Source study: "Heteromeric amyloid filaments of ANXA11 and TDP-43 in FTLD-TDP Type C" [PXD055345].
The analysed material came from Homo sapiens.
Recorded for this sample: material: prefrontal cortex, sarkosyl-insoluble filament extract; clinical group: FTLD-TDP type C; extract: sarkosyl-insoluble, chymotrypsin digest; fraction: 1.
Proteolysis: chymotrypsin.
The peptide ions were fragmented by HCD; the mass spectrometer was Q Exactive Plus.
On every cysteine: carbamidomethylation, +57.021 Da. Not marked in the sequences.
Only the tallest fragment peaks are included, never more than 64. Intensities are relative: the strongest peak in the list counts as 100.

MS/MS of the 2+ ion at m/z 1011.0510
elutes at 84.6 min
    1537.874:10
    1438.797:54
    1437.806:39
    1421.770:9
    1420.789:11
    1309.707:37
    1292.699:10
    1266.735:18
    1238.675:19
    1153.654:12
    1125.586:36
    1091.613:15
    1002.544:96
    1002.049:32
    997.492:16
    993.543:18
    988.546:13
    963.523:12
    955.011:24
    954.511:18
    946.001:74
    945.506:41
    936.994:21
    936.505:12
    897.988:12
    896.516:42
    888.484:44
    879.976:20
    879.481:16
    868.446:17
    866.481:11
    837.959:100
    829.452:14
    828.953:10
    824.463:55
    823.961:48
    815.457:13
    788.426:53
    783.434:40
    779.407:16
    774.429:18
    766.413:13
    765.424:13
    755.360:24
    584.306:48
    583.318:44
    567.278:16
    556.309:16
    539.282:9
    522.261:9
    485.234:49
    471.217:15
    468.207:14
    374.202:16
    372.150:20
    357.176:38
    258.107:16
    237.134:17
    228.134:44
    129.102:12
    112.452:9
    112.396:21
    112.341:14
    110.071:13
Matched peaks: y5 at 583.318, y7 +GD at 755.360, y8 +L at 868.446, y9 +E at 997.492, y10 +K at 1125.586, y11 +I at 1238.675, y12 +A at 1309.707, y13 +K at 1437.806, y17^2+ at 954.511, b2 +LN at 228.134, b3 +E at 357.176, b4 +Q at 485.234, b5 +V at 584.306, b7 +KA at 783.434, b8 +I at 896.516, b10 +KE at 1153.654, b11 +L at 1266.735, b13 +GD at 1438.797, b14^2+ +H at 788.426, b15^2+ +V at 837.959, b16^2+ +T at 888.484, b17^2+ +N at 945.506, y15-H2O^2+ at 823.961, y17-NH3^2+ at 946.001, b4-NH3 at 468.207, b5-NH3 at 567.278, b7-H2O at 765.424, b7-NH3 at 766.413, b13-NH3 at 1421.770, b15-H2O^2+ at 828.953, b15-NH3^2+ at 829.452, b16-NH3^2+ at 879.976, b17-H2O^2+ at 936.505, b17-NH3^2+ at 936.994, a5 at 556.309, parent-H2O^2+ at 1002.049, parent-NH3^2+ at 1002.544, internal-HV at 237.134, internal-EQ at 258.107, internal-NEQ at 372.150, internal-NEQV at 471.217, imm(H) at 110.071, y15-H2O^2+ isotope at 824.463, y17^2+ isotope at 955.011
Best match: LNEQVKAIKELGDHVTNL
Confidence in the match: very strong
Alternatives: none close
PTMs: none
Molecular formula: C88H149N25O29
Calculated mass: 2020.0953 Da
Precursor mass error: -3.9 ppm
Explained intensity: 84%
Bonds covered: 16 of 17
From protein: Ferritin heavy chain (FTH1, P02794)
Position in protein: 139-156
Protein's organism: Homo sapiens
Residues the ladder does not order: G12-D13